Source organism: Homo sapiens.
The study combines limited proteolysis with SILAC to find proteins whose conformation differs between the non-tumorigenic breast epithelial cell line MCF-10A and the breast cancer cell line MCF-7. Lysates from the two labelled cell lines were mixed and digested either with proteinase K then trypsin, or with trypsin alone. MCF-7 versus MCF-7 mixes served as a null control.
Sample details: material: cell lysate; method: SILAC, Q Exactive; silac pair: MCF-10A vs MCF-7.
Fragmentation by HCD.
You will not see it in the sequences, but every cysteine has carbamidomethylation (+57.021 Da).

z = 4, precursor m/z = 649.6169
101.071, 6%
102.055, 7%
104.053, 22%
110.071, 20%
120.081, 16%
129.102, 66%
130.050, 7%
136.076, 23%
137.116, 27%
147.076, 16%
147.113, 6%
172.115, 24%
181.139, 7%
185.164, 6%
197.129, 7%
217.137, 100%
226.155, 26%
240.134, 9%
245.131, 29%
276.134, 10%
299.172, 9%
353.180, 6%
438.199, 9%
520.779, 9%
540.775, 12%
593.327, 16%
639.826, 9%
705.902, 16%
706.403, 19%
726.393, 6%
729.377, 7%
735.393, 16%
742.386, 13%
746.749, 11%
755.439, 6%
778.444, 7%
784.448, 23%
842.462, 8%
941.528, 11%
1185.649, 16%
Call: MILTEKEQIVPKPEEEVAQKKK
Conf.: 0.90
Modifications: none
Chemical formula: C115H199N29O36S
Calculated monoisotopic mass: 2594.4353 Da
Precursor mass error: +1.2 ppm
Species: Homo sapiens
Peak labels:
147.113,y1
755.439,y13++
746.749,y19+++
784.448,y20+++
245.131,b2
1185.649,b10
593.327,b10++
705.902,b12++
129.102,y1-H2O
941.528,y8-H2O
217.137,a2
299.172,int(VAQ)
101.071,Q immonium
102.055,E immonium
104.053,M immonium
706.403,b12++ M+1